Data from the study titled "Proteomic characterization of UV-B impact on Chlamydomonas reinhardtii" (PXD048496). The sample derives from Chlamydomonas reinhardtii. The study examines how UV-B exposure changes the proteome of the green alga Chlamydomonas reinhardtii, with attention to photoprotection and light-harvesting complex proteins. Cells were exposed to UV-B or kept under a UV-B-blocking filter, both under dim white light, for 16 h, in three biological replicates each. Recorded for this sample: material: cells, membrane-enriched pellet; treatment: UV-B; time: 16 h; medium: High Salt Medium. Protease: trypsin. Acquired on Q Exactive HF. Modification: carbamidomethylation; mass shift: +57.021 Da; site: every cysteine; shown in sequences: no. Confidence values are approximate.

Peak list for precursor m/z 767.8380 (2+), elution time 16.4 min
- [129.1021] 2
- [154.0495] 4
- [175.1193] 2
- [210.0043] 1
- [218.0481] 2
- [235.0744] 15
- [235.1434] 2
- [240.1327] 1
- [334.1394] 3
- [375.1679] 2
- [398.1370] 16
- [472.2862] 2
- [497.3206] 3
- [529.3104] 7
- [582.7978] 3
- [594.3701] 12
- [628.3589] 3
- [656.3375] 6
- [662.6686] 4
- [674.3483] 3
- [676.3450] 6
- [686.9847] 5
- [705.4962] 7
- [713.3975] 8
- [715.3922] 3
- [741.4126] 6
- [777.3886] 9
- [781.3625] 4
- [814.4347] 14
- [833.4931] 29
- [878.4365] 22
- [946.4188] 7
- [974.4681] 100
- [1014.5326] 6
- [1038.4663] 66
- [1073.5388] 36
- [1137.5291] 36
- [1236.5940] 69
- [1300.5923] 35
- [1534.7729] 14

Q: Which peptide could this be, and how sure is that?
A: SM(+15.99)YVCTTM(+15.99)GPSLR
Est. probability: 99%

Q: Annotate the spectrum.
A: 974.4681: y9-64, 1236.5940: y11-64, 1038.4663: y9, 1073.5388: y10-64, 1137.5291: y10, 1300.5923: y11, 878.4365: y8, 398.1370: b3, 235.0744: b2, 814.4347: y8-64, 777.3886: y7, 529.3104: y5, 676.3450: y6, 334.1394: b3-64, 175.1193: y1, 472.2862: y4

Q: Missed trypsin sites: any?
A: No site was missed.

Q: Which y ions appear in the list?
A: y1, y4, y5, y6, y7, y8, y9, y10 and y11.